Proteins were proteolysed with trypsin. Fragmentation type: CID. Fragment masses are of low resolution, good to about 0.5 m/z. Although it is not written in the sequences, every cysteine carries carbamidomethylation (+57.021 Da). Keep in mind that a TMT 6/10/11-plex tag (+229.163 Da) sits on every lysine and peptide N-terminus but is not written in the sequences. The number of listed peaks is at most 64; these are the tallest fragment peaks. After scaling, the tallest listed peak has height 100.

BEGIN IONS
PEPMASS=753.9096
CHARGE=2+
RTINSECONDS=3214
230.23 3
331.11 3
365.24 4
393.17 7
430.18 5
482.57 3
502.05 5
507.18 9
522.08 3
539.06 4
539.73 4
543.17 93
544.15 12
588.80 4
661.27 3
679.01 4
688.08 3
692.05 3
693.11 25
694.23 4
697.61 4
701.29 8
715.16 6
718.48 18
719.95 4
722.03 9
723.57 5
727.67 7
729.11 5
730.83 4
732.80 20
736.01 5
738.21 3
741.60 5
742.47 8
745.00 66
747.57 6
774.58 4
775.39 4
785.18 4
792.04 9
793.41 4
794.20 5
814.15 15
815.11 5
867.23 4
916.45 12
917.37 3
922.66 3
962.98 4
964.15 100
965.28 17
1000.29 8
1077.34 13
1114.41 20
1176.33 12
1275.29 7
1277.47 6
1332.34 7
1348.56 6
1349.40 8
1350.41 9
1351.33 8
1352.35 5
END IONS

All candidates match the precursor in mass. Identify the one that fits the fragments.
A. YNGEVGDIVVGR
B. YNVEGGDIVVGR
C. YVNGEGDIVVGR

A, i.e. YNGEVGDIVVGR.

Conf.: very strong
Fragment annotation: y3 at 331.11, b1 at 393.17, y4 at 430.18, b2 at 507.18, y5 at 543.17, y5 iso1 at 544.15, b4 at 693.11, b4 iso1 at 694.23, y7 at 715.16, prec-H2O^2+ at 745.00, b5 at 792.04, y8 at 814.15, y8 iso1 at 815.11, b7 at 964.15, b7 iso1 at 965.28, y10 at 1000.29, b8 at 1077.34, y11 at 1114.41, b9 at 1176.33, b10 at 1275.29, b11 at 1332.34